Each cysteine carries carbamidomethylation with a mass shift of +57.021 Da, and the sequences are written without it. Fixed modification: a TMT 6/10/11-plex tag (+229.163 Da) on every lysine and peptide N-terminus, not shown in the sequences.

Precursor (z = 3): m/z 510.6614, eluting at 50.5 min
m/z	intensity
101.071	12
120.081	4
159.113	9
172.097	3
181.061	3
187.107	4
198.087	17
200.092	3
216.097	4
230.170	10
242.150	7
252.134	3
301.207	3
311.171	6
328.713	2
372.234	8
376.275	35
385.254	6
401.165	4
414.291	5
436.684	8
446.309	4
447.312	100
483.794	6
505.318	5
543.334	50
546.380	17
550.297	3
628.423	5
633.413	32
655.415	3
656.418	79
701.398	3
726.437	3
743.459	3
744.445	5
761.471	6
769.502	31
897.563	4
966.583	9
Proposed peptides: {"ALEILQSVAK": "99%"}
Modified residues: only the fixed ones; Monoisotopic mass: 1528.9594 Da; Error: +1.9 ppm; Matched intensity: 87%; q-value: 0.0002; Measured neutral mass: 1528.962 Da; Order not shown by the fragments: none
Peak labels:
- y1, 376.275
- y2, 447.312
- y3, 546.380
- y4, 633.413
- y5, 761.471
- b1, 301.207
- b2, 414.291
- b3, 543.334
- b4, 656.418
- b5, 769.502
- b6, 897.563
- y5-H2O, 743.459
- y5-NH3, 744.445
- y5-H2O^2, 372.234
- b7-H2O, 966.583
- a4, 628.423
- internal SV-CO, 159.113
- internal SV, 187.107
- internal QS-H2O, 198.087
- internal QS, 216.097
- internal LQ, 242.150
- immonium Q, 101.071
- cleaved tag, 230.170

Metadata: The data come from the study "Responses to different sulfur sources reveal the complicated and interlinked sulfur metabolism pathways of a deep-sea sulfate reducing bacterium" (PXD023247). The sample comes from Oceanidesulfovibrio marinus. Sample conditions: run type: fraction series; strain: CS1; material: cells. The protein sample was treated with trypsin for digestion. Instrument: Q Exactive Plus, HCD.